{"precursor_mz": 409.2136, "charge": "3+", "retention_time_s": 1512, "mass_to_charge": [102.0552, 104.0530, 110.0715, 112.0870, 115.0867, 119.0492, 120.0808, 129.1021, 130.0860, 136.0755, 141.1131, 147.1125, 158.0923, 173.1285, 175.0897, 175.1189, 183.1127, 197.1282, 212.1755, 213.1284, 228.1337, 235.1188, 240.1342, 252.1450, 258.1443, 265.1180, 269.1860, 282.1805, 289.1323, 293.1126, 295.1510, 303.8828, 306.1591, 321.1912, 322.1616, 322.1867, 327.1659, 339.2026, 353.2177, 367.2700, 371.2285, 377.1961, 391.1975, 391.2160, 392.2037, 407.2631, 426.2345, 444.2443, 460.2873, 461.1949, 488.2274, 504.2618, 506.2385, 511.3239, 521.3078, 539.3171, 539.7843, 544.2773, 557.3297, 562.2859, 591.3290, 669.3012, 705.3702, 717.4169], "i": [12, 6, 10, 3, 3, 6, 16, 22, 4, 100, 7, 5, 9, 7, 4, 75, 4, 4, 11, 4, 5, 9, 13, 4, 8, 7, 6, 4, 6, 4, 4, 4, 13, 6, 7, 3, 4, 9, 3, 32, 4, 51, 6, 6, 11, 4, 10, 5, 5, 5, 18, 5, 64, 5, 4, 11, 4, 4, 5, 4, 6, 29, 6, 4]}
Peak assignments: 175.1189 y1, 306.1591 y2, 377.1961 y3, 506.2385 y4, 669.3012 y5, 258.1443 b2, 444.2443 b4, 557.3297 b5, 158.0923 y1-NH3, 289.1323 y2-NH3, 488.2274 y4-H2O, 539.7843 y9-H2O 2+, 240.1342 b2-H2O, 339.2026 b3-H2O, 426.2345 b4-H2O, 539.3171 b5-H2O, 102.0552 a1, 265.1180 internal YE-CO, 293.1126 internal YE, 104.0530 imm. M, 112.0870 imm. R-NH3, 136.0755 imm. Y
Interpretation: EKVSIYEAMR [confident, 99%]
Matched intensity: 63%
Bonds covered: 7 of 9
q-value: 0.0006
From protein: Plectin (PLEC, Q15149)
Position in protein: 3504-3513
Taxon: Homo sapiens

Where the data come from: The biological material was derived from Homo sapiens. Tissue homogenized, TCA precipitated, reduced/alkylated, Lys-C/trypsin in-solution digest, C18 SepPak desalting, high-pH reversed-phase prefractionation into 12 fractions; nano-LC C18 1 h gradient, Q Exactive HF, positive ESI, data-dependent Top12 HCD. The sample: material: right atrium biopsy; clinical group: mitral valve regurgitation; fraction: 6. Protease used: trypsin. The spectra were recorded with HCD fragmentation.